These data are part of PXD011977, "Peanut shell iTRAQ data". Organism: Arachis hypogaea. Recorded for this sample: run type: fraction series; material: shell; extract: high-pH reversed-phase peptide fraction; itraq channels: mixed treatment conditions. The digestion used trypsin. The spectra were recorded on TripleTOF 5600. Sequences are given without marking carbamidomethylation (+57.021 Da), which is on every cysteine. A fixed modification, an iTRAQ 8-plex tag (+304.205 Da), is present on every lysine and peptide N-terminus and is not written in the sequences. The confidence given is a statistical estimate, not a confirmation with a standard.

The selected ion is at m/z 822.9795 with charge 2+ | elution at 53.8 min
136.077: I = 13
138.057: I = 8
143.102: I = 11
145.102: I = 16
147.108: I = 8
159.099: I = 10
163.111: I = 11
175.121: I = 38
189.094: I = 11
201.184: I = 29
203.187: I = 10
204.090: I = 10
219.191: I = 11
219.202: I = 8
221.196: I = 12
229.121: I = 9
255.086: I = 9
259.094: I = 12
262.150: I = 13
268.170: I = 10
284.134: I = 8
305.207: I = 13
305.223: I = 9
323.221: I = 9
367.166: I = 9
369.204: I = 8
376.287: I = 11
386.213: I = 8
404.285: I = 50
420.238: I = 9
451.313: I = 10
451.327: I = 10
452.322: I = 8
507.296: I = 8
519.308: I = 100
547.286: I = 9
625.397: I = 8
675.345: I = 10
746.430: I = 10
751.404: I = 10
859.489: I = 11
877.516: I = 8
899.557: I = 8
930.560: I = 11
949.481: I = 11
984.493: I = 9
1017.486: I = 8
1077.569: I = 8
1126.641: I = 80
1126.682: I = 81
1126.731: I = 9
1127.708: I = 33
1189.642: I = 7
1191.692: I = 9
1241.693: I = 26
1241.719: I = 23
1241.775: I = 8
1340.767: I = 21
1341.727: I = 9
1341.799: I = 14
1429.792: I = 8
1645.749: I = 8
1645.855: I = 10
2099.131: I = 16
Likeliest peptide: VDPVAIMLVIDR - strong
Matched intensity: 35%
Backbone bonds with an ion: 5 of 11
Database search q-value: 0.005
Observed mass: 1643.944 Da
Residues the ladder does not order: P3-V4, A5-I6, M7-D11
Fragment assignments: y1 (175.121); y6 (746.430); y8 (930.560); y10 (1126.682); y11 (1241.693); b1 (404.285); b2 (519.308); b6 (899.557); y3-NH3 (386.213); a1 (376.287); PVA internal (268.170)